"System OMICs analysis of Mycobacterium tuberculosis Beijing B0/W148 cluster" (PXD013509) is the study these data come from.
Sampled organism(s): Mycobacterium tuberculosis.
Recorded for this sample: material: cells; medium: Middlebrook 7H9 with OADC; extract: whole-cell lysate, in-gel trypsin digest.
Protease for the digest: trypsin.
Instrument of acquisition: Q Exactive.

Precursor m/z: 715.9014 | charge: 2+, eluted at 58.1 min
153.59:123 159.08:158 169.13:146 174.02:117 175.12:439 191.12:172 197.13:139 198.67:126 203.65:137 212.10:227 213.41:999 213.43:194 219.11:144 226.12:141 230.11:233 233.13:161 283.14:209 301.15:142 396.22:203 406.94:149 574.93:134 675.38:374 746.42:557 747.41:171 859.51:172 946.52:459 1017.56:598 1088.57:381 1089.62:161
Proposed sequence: AGTLAASIAGQTLTR
How sure: 90%
Also possible: AGTALASIAGQTLTR, 5%
PTMs: none
Elemental formula: C60H107N19O21
Calculated mass: 1429.7889 Da
Error: -0.5 ppm
Explained intensity: 44%
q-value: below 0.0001
Residues the ladder does not order: A1-T3, L4-A5, S7-I8, G10-T14
Ions assigned (top candidate):
159.08,int(GT)
175.12,y1
212.10,b3-H2O
230.11,b3
396.22,b5-H2O
675.38,y6
746.42,y7
946.52,y9
1017.56,y10